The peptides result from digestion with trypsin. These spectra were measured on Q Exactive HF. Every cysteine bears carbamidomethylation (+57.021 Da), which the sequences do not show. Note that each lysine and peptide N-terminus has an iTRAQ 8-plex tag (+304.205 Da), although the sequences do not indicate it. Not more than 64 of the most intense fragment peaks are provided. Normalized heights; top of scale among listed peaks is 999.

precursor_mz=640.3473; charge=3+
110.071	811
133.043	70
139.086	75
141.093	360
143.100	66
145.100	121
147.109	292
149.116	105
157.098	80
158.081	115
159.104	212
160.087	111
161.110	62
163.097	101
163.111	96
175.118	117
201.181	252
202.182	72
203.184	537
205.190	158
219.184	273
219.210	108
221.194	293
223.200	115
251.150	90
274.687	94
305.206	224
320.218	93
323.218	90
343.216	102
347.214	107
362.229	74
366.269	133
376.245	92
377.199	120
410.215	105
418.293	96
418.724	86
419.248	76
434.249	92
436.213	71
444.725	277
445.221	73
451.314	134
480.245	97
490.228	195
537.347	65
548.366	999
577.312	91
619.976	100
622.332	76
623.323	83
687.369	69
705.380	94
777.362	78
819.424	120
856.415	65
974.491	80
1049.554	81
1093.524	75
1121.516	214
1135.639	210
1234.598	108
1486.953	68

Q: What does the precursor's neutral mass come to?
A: 1918.020 Da, i.e. (m/z − 1.00728) × 3.

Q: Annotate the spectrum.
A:
H immonium: 110.071
C(cam) immonium: 133.043
y2++: 274.687
y3++: 343.216
b1: 362.229
b2: 419.248
y1: 451.314
y2: 548.366
b4: 577.312
b5-H2O: 687.369
b5: 705.380
b6: 819.424
a9: 1093.524
b9: 1121.516
b10: 1234.598

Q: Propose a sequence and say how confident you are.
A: GGTGQNCAALHPK
Confidence: 0.99